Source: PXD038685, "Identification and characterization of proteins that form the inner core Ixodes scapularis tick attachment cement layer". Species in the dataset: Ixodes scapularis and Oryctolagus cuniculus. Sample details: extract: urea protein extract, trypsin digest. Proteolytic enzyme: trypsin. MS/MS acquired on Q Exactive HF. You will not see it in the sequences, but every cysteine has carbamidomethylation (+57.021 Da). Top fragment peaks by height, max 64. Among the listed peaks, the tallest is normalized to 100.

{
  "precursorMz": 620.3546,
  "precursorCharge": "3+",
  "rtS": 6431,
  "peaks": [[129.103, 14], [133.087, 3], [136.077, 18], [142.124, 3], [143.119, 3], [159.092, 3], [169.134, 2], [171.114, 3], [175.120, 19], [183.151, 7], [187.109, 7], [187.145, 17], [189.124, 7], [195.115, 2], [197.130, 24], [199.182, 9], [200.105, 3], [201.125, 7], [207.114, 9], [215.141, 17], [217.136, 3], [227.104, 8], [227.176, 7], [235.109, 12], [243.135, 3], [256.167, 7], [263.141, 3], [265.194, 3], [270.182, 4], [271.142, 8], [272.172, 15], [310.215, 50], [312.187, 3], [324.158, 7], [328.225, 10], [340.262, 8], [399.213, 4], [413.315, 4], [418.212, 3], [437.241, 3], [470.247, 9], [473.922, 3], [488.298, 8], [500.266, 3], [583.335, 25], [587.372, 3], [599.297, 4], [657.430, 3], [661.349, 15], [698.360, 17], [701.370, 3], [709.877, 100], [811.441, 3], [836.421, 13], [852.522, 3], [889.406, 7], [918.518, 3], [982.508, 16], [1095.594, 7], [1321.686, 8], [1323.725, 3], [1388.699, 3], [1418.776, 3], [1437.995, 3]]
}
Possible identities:
* LTLLPPELGNLDLASHR (confidence 0.99)
Mods: none
Chemical formula: C83H139N23O25
Calculated monoisotopic mass: 1858.0312 Da
Precursor error: +5.8 ppm
Bonds covered: 12 of 16
Protein: Ras suppressor protein 1 (8023994, B7P3B9)
Residues: 191-207
Taxon: Ixodes scapularis
Annotation: int(LG-CO) (143.12), int(LG) (171.11), y(1) (175.12), a(2) (187.15), int(PP) (195.12), b(2)-H2O (197.13), int(LL-CO) (199.18), y(3)^2 (200.11), b(2) (215.14), int(PE) (227.10), int(LL) (227.18), int(EL) (243.14), b(3)-H2O (310.22), int(PPE) (324.16), b(3) (328.23), y(3) (399.21), int(LPPE) (437.24), y(4) (470.25), y(5) (583.34), y(12)^2 (661.35), y(6) (698.36), y(13)-NH3^2 (701.37), y(13)^2 (709.88), y(7) (811.44), y(9) (982.51), y(10) (1095.59), y(12) (1321.69)